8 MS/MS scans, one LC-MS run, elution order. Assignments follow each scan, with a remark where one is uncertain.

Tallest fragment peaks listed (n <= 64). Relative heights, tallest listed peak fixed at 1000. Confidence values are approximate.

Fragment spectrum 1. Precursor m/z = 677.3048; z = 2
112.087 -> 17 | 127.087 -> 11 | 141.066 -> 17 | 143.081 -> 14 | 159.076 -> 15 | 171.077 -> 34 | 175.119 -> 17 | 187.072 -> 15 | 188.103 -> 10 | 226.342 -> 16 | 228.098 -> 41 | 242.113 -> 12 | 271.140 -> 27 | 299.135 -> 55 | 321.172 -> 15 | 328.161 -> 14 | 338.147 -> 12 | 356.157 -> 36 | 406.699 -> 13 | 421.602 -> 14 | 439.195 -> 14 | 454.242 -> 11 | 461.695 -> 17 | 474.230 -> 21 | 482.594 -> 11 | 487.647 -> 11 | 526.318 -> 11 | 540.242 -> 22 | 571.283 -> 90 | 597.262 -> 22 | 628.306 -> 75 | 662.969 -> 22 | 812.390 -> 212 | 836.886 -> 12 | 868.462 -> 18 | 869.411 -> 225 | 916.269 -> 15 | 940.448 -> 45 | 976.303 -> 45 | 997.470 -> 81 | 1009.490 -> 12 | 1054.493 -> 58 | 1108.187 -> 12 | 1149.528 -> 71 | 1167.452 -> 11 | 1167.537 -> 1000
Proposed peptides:
  GEP(ox)GGAGP(ox)AGPP(ox)GER: 75%
Fragment ions:
y1 +R: 175.12
y4 +P(ox)GE: 474.23
y5 +P: 571.28
y6 +G: 628.31
y8 +P(ox)A: 812.39
y8++: 406.70
y9 +G: 869.41
y10 +A: 940.45
y11 +G: 997.47
y12 +G: 1054.49
y13 +P(ox): 1167.54
b2 +GE: 187.07
y13-H2O: 1149.53
a2: 159.08
int(P(ox)G-CO): 143.08
int(P(ox)G): 171.08
int(P(ox)GG): 228.10
int(AGP(ox)): 242.11
int(P(ox)GGA): 299.14
int(P(ox)GGAG): 356.16
R-NH3 immonium: 112.09

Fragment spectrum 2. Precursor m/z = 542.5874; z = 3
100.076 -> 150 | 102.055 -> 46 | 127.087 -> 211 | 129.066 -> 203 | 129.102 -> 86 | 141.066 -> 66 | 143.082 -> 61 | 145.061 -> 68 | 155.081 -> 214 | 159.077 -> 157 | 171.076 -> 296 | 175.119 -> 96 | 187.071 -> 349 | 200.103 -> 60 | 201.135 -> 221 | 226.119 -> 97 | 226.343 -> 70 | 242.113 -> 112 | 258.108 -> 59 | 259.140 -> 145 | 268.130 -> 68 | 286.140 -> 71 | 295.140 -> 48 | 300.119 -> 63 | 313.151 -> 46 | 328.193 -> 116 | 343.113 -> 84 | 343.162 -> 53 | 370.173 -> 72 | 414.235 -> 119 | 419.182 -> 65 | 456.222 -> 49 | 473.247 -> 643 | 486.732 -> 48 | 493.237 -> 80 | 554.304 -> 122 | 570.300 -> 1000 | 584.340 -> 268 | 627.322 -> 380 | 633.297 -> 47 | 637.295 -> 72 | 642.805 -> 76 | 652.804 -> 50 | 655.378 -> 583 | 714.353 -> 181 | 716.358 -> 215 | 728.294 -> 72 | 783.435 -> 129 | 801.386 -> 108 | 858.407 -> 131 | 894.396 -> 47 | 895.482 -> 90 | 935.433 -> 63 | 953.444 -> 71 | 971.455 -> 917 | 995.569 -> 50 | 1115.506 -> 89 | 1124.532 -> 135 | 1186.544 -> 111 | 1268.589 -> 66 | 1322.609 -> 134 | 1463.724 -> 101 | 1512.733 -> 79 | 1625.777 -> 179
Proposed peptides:
  GEVGPAGSP(ox)GSSGPP(ox)GQR: 75%
Fragment ions:
y1 +R: 175.12
y4 +P(ox)GQ: 473.25
y5 +P: 570.30
y6 +G: 627.32
y7 +S: 714.35
y8 +S: 801.39
y9 +G: 858.41
y10 +P(ox): 971.46
y12 +GS: 1115.51
y13 +A: 1186.54
b2 +GE: 187.07
b3 +V: 286.14
b4 +G: 343.16
y4-NH3: 456.22
y10-H2O: 953.44
y14-H2O++: 633.30
y15-H2O: 1322.61
b3-H2O: 268.13
b6-H2O: 493.24
b8-H2O: 637.30
b11-H2O: 894.40
a2: 159.08
int(GP-CO): 127.09
int(AG): 129.07
int(P(ox)G-CO): 143.08
int(GS): 145.06
int(GP): 155.08
int(P(ox)G): 171.08
int(GPA): 226.12
int(SGP): 242.11
int(GSP(ox)): 258.11
int(PAGS): 313.15
E immonium: 102.06

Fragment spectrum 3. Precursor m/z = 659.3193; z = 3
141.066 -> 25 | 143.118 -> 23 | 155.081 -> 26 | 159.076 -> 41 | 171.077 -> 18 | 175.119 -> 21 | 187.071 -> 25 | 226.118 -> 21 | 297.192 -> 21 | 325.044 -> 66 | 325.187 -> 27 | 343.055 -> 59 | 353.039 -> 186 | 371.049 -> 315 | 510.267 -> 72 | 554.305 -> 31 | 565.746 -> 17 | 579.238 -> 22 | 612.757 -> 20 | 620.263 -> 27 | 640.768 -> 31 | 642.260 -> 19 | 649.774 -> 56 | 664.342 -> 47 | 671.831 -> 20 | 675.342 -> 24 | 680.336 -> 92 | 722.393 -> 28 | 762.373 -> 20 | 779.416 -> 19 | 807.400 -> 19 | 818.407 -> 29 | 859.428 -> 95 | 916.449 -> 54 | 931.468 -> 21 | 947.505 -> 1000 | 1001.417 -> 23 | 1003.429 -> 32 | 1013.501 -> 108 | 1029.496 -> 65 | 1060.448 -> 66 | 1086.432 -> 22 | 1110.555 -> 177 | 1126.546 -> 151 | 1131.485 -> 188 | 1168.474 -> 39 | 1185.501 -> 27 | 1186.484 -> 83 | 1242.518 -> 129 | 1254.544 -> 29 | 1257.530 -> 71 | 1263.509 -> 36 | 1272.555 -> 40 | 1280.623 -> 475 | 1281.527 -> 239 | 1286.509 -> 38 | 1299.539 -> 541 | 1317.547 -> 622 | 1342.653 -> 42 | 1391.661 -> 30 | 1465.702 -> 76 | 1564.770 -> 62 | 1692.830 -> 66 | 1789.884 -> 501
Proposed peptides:
  GEPGAVGQP(ox)GPPGPSGEEGKR: 40%
  GEPGAVGQPGPP(ox)GPSGEEGKR: 30%
Fragment ions (first sequence):
y1 +R: 175.12
y6: 675.34
y7 +S: 762.37
y8 +P: 859.43
y9 +G: 916.45
y10 +P: 1013.50
y11 +P: 1110.56
y13 +P(ox)G: 1280.62
y15 +GQ: 1465.70
y16 +V: 1564.77
y17++ +A: 818.41
y18 +G: 1692.83
y19 +P: 1789.88
b2 +GE: 187.07
y14-NH3: 1391.66
a2: 159.08
int(PGA): 226.12
int(PGAV): 325.19
int(PGAVGQ): 510.27

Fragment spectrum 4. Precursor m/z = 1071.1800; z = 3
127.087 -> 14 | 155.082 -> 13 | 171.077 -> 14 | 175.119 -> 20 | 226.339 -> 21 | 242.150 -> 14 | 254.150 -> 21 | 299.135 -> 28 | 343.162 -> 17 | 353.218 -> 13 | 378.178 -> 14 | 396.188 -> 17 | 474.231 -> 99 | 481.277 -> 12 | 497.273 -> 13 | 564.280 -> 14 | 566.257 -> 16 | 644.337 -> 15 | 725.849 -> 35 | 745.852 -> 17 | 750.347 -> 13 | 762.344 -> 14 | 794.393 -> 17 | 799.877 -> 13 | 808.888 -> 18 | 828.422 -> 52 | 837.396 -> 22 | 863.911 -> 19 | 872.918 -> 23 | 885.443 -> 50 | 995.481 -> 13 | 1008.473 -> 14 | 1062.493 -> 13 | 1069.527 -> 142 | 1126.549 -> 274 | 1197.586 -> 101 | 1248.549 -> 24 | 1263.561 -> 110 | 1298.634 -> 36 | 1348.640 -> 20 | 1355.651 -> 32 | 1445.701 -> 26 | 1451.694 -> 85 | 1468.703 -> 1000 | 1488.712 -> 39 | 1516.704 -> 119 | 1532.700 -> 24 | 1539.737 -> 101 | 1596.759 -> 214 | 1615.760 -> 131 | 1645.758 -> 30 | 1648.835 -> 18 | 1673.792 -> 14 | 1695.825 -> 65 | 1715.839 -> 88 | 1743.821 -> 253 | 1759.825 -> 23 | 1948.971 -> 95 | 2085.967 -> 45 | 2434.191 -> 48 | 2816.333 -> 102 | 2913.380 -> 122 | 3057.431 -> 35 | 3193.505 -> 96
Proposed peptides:
  GPSGPP(ox)GPDGNKGEPGVVGAP(ox)GTAGPSGPSGLP(ox)GER: 70%
Fragment ions:
y1 +R: 175.12
y4 +P(ox)GE: 474.23
y6 +GL: 644.34
y8 +PS: 828.42
y9 +G: 885.44
y11 +PS: 1069.53
y12 +G: 1126.55
y13 +A: 1197.59
y14 +T: 1298.63
y15 +G: 1355.65
y16 +P(ox): 1468.70
y17 +A: 1539.74
y18 +G: 1596.76
y19 +V: 1695.83
y22 +PGV: 1948.97
y27: 2434.19
y31: 2816.33
y32 +P: 2913.38
y34 +SG: 3057.43
b2 +GP: 155.08
b4 +SG: 299.14
b5 +P: 396.19
b7 +P(ox)G: 566.26
b14: 1263.56
b17 +PGV: 1516.70
b18 +V: 1615.76
b20 +GA: 1743.82
b24: 2085.97
y16-H2O++: 725.85
b5-H2O: 378.18
b17-NH3++: 750.35
b18-NH3++: 799.88
b20-NH3++: 863.91
a2: 127.09
a17: 1488.71
a20: 1715.84
int(P(ox)G): 171.08
int(PGV): 254.15
int(AP(ox)GT): 343.16
int(PGVV): 353.22
int(PGVVGA): 481.28

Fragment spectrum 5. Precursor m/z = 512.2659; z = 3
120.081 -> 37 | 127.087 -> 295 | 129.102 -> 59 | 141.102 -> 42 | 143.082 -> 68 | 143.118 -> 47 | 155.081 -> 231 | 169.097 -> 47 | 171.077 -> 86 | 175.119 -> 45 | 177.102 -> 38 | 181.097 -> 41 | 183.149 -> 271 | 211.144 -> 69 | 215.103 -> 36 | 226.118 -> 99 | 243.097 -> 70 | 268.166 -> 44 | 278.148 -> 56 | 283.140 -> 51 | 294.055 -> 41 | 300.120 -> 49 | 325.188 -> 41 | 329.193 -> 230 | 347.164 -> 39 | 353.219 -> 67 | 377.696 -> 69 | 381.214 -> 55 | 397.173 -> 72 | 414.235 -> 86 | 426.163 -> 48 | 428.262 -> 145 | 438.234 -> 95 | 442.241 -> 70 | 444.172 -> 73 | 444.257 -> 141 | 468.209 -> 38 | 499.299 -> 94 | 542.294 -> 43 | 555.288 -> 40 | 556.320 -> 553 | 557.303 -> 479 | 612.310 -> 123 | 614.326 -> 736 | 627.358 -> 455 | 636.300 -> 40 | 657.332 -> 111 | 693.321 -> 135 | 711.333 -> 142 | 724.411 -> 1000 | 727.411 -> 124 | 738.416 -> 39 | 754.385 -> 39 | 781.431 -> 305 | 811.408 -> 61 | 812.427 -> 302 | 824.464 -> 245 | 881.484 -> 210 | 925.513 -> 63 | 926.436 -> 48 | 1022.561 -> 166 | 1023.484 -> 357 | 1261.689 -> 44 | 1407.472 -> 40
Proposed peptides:
  EGSP(ox)GPLGPIGP(ox)P(ox)GVR: 70%
Fragment ions:
y1 +R: 175.12
y4 +P(ox)GV: 444.26
y5 +P(ox): 557.30
y6 +G: 614.33
y7 +I: 727.41
y8 +P: 824.46
y9 +G: 881.48
y13: 1261.69
b5: 444.17
b8 +PLG: 711.33
b5-H2O: 426.16
b7-H2O: 636.30
b8-H2O: 693.32
int(GPL): 268.17
int(GPLG): 325.19
int(P(ox)GPL): 381.21
int(P(ox)GPLG): 438.23

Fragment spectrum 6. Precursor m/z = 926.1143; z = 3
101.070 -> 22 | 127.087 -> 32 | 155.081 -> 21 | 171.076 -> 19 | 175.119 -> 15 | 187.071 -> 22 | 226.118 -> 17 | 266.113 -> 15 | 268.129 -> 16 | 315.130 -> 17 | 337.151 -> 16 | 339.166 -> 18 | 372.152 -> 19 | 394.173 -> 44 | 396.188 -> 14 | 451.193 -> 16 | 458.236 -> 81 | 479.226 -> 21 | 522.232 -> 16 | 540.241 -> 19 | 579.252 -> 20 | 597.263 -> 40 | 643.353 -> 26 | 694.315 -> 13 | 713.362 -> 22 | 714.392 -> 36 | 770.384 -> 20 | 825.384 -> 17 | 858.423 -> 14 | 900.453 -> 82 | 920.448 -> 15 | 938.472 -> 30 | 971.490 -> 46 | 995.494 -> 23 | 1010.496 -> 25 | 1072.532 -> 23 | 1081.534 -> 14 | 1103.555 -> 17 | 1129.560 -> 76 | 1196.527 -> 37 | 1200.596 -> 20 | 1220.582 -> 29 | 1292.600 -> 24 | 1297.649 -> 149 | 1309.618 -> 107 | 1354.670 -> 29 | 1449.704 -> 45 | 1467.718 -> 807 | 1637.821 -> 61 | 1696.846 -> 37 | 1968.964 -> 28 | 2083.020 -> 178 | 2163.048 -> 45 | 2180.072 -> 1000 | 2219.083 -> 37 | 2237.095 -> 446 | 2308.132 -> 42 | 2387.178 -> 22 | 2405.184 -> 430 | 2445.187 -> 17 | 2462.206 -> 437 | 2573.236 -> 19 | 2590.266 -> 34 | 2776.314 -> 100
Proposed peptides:
  GEQGPAGPP(ox)GFQGLP(ox)GPAGTAGEAGKPGER: 65%
Fragment ions:
y1 +R: 175.12
y4 +PGE: 458.24
y6 +GK: 643.35
y7 +A: 714.39
y9 +GE: 900.45
y10 +A: 971.49
y11 +T: 1072.53
y12 +G: 1129.56
y13 +A: 1200.60
y14 +P: 1297.65
y15 +G: 1354.67
y16 +P(ox): 1467.72
y18 +GL: 1637.82
y22: 2083.02
y23 +P: 2180.07
y24 +G: 2237.10
y25 +A: 2308.13
y26 +P: 2405.18
y27 +G: 2462.21
y28 +Q: 2590.27
b2 +GE: 187.07
b3 +Q: 315.13
b4 +G: 372.15
b6 +PA: 540.24
b7 +G: 597.26
b8 +P: 694.32
b13: 1196.53
b14 +L: 1309.62
y16-H2O: 1449.70
y23-NH3: 2163.05
y23-H2O++: 1081.53
y24-H2O: 2219.08
y26-H2O: 2387.18
y27-NH3: 2445.19
y28-NH3: 2573.24
b5-H2O: 451.19
b6-H2O: 522.23
b7-H2O: 579.25
b14-NH3: 1292.60
parent: 2776.31
int(GP-CO): 127.09
int(GP): 155.08
int(P(ox)G): 171.08
int(GPA): 226.12
int(GPP(ox)): 268.13
int(AGPP(ox)): 339.17
int(P(ox)GPAG): 396.19
Q immonium: 101.07

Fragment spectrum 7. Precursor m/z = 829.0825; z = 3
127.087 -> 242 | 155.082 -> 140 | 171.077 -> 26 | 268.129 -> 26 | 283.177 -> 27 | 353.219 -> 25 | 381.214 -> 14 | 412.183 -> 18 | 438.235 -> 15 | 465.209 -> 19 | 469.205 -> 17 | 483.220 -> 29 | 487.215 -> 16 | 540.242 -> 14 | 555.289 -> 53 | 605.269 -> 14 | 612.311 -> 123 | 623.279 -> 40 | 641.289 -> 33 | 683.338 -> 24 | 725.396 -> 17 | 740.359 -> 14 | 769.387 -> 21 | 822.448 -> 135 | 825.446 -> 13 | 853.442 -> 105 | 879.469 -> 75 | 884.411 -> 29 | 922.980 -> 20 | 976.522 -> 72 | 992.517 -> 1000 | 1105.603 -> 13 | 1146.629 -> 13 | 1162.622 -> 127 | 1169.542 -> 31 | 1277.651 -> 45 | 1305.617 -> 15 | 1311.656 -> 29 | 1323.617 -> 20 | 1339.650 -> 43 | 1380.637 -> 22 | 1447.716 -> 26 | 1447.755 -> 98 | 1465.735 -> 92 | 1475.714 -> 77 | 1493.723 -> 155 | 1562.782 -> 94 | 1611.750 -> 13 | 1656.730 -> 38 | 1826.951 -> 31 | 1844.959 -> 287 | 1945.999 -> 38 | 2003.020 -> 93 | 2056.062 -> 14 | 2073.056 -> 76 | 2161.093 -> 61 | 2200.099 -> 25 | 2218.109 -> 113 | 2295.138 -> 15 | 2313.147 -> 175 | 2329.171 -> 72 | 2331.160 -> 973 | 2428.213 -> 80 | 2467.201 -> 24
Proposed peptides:
  GNN(deam)VPGTPKSLHLTSSLASDSM(ox)VR: 30%
  GN(deam)NVPGTPKSLHLTSSLASDSM(ox)VR: 20%
Fragment ions (first sequence):
y5: 623.28
y11: 1169.54
y17: 1844.96
y17++: 922.98
y18 +T: 1946.00
y19 +G: 2003.02
y23: 2428.21
b5: 483.22
b6 +G: 540.24
b7 +T: 641.29
y5-H2O: 605.27
y17-H2O: 1826.95
b5-H2O: 465.21
b18-H2O++: 879.47

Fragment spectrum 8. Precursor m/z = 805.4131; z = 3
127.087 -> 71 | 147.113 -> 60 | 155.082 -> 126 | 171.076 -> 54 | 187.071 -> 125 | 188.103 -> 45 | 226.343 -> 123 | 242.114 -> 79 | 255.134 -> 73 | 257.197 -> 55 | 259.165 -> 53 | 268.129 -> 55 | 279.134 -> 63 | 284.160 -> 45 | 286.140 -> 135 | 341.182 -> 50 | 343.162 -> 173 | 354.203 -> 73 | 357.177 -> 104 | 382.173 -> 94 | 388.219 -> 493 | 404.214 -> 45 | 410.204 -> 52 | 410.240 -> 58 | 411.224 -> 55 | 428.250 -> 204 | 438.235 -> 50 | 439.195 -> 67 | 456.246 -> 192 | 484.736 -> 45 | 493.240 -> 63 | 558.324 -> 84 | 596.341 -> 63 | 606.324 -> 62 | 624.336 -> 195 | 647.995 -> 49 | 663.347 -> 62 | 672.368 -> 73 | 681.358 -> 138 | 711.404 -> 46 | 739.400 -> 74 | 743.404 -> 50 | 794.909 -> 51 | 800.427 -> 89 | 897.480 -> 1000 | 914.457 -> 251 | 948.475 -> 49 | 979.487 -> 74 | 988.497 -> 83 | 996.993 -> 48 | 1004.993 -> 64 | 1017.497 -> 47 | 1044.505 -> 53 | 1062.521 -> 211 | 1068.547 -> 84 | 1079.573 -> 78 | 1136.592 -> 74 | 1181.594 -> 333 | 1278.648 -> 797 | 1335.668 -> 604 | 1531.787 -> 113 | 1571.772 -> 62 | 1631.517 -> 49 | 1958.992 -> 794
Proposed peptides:
  GEVGLP(ox)GLSGPVGPP(ox)GNPGANGLP(ox)GAK: 70%
Fragment ions:
y1 +K: 147.11
y4 +P(ox)GA: 388.22
y6 +GL: 558.32
y7 +N: 672.37
y8 +A: 743.40
y9 +G: 800.43
y10 +P: 897.48
y12 +GN: 1068.55
y13 +P(ox): 1181.59
y14 +P: 1278.65
y15 +G: 1335.67
y17 +PV: 1531.79
y18++ +G: 794.91
y22: 1958.99
b2 +GE: 187.07
b3 +V: 286.14
b4 +G: 343.16
b5 +L: 456.25
b8 +P(ox)GL: 739.40
b12: 1079.57
b13 +G: 1136.59
y18-NH3: 1571.77
b3-H2O: 268.13
b5-H2O: 438.24
a5: 428.25
a8: 711.40
int(GP-CO): 127.09
int(GP): 155.08
int(P(ox)G): 171.08
int(SGP): 242.11
int(GLP(ox)): 284.16
int(GLP(ox)G): 341.18
int(PP(ox)GN): 382.17
int(P(ox)GNPG): 439.20

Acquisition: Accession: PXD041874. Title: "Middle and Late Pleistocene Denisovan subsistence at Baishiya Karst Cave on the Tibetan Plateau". Palaeoproteomic (ZooMS and shotgun LC-MS/MS) study of the Pleistocene faunal assemblage from a cave on the Tibetan Plateau, used to identify animal taxa and a hominin rib and to study Denisovan subsistence. Modern reference bones of mammal species living in or around the Tibetan Plateau were analysed by LC-MS/MS to build a collagen peptide reference database for taxonomic identification. Conditions of this sample: material: bone; setting: modern reference specimen. The peptides result from digestion with trypsin. MS instrument: Orbitrap Exploris 480.